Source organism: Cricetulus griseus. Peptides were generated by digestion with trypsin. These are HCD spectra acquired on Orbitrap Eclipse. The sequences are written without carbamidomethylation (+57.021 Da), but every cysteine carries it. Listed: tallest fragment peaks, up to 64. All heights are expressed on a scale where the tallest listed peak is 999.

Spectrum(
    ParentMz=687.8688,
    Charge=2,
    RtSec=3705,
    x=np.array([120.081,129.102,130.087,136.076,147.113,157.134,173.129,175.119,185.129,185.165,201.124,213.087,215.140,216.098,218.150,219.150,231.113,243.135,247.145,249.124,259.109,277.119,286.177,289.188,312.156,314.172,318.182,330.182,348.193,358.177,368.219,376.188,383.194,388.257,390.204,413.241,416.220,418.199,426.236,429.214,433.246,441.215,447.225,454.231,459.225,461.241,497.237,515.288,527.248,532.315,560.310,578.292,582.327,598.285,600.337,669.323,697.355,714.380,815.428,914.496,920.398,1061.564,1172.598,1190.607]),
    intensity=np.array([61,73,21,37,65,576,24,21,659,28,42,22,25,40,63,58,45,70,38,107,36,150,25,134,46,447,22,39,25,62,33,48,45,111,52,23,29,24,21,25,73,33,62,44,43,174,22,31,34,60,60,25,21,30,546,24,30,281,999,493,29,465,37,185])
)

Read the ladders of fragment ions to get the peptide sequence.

Precursor record: m/z 687.8688 | charge 2+ | neutral mass 1373.723 Da.

y ladder, read from the C-terminal end, beginning with water plus a proton (19.018):
y1 147.113: +128.095 = K
y2 218.150: +71.037 = A
y3 289.188: +71.038 = A
y4 388.257: +99.069 = V
y6 600.337: +212.080 = a gap that could be D + P
y7 714.380: +114.043 = N
y8 815.428: +101.048 = T
y9 914.496: +99.068 = V
y10 1061.564: +147.068 = F
y11 1190.607: +129.043 = E
From the last y ion to the whole peptide (MH+): 184.12 = a gap that could be A + L/I

Reading the b ions from the N-terminus, with a proton (1.007) as the start:
b2 185.129: +184.122 = a gap that could be A + L/I
b3 314.172: +129.043 = E
b4 461.241: +147.069 = F
b5 560.310: +99.069 = V

Partial sequence: [184.122]EFVTN[212.080]VAAK.

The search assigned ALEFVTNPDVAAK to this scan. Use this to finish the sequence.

184.122 Da is AL, whose residues add up to 184.121.
212.080 Da is PD, whose residues add up to 212.080.
Its calculated mass is 1373.719 Da, and the precursor gives 1373.723.

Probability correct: 99%
Fragment matches: 120.081 = immonium F, 129.102 = y1-H2O+, 130.087 = y1-NH3+, 147.113 = y1+, 157.134 = a2+, 185.129 = b2+, 201.124 = y2-NH3+, 213.087 = int. PD, 215.140 = int. LE-CO, 216.098 = int. TN, 218.150 = y2+, 219.150 = int. FV-CO, 243.135 = int. LE, 247.145 = int. FV, 249.124 = int. EF-CO, 259.109 = int. EF-H2O, 277.119 = int. EF, 286.177 = a3+, 289.188 = y3+, 312.156 = int. PDV, 314.172 = b3+, 330.182 = int. FVT-H2O, 348.193 = int. FVT, 358.177 = int. EFV-H2O, 376.188 = int. EFV, 383.194 = int. PDVA, 388.257 = y4+, 390.204 = int. LEF, 433.246 = a4+, 454.231 = int. PDVAA, 461.241 = b4+, 532.315 = a5+, 560.310 = b5+, 582.327 = y6-H2O+, 600.337 = y6+, 697.355 = y7-NH3+, 714.380 = y7+, 815.428 = y8+, 914.496 = y9+, 1061.564 = y10+, 1172.598 = y11-H2O+, 1190.607 = y11+